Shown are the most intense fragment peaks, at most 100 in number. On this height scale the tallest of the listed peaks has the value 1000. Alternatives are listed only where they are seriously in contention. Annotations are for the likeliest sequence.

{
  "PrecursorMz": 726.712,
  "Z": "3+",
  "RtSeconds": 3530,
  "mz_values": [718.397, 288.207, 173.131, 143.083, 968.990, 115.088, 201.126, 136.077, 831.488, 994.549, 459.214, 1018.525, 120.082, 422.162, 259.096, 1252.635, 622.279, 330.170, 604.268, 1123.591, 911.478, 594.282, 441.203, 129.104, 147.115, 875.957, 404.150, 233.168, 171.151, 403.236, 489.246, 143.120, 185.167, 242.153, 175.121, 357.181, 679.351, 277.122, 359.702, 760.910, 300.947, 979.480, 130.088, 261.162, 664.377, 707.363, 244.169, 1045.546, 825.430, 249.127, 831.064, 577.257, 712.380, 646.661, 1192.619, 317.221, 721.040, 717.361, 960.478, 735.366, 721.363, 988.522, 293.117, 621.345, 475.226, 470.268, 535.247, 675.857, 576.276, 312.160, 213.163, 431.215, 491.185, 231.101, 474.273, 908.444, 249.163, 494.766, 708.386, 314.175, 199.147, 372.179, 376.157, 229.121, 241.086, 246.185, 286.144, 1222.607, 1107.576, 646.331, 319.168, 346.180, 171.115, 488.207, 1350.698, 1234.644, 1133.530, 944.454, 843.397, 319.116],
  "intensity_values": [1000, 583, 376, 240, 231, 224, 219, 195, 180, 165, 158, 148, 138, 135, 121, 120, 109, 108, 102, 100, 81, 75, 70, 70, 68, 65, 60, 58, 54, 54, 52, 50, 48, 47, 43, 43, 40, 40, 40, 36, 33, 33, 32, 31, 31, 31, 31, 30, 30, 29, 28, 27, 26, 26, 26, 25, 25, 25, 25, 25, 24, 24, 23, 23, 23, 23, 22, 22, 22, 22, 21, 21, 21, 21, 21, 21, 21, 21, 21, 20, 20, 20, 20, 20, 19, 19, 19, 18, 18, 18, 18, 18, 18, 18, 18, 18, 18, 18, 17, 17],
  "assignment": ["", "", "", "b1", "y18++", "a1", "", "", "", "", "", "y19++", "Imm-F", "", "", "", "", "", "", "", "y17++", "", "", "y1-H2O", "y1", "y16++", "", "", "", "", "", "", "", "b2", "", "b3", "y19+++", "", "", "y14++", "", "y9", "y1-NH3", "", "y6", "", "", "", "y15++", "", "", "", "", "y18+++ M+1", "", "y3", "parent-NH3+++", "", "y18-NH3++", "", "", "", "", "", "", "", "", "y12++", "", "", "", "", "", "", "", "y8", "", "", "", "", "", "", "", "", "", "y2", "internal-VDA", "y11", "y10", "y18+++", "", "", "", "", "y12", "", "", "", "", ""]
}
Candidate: [Carbamyl]-VVDATEAVKDKAEDAFEAVK (confidence 85%)
Modified residues: carbamylation on the N-terminus
Theoretical neutral mass: 2177.0852 Da
Matched intensity: 25%
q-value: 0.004
Observed mass: 2177.114 Da
Order not fixed by the main ion series: A7-V8, E13-D14, A15-E17

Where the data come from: Experimental condition: material: bacterial cells; medium: meat simulation medium; time: exponential growth phase. Protease: trypsin. MS/MS on Q Exactive HF-X, fragmentation by HCD.